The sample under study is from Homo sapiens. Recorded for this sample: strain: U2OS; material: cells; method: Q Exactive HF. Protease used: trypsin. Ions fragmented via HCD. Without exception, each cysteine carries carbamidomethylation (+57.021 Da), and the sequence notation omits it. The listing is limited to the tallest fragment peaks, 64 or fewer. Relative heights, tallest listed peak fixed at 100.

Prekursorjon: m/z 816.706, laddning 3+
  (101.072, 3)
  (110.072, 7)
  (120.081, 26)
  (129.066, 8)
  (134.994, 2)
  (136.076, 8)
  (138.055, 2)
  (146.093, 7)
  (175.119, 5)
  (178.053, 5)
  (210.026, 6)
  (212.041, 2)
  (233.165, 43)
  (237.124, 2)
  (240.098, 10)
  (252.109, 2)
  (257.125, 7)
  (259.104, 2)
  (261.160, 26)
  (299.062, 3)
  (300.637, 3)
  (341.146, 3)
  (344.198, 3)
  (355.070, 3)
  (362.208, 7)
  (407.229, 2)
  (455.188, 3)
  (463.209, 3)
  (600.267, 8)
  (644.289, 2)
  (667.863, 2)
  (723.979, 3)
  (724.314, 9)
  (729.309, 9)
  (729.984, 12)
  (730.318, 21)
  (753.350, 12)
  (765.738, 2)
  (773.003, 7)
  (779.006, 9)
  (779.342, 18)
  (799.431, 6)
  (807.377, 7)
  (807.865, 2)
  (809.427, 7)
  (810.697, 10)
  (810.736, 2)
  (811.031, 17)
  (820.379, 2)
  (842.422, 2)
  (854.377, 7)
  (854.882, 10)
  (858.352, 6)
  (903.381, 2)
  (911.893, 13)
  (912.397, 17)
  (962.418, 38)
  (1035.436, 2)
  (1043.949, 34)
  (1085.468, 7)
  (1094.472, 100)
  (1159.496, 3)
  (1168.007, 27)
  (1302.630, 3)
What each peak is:
ion	m/z
Q immonium	101.072
H immonium	110.072
F immonium	120.081
Y immonium	136.076
y1	175.119
a2	233.165
b2	261.160
y4++	300.637
b3-H2O	344.198
b3	362.208
y3	463.209
y4	600.267
y5	729.309
y17+++	729.984
y17+++ iso1	730.318
y11++	753.350
y18+++	779.006
y18+++ iso1	779.342
parent-H2O+++	810.697
parent-NH3+++	811.031
y13++	854.377
y13++ iso1	854.882
y6	858.352
y14-NH3++	903.381
y14++	911.893
y14++ iso1	912.397
y15++	962.418
y16-NH3++	1035.436
y16++	1043.949
y17++	1094.472
y18-NH3++	1159.496
y18++	1168.007
Best candidate: IFTYTDSDRYTNLEEHCQR
Confidence: 99%
Formula: C104H154N30O37S; Theoretical neutral mass: 2447.0812 Da; Matched intensity: 79%; Bonds covered: 12 of 18; From protein: Tectonic-like complex member MKS1 (MKS1, Q9NXB0); Location: 125-143; Taxon: Homo sapiens; Residues the ladder does not order: S7-D8, R9-L13, C17-Q18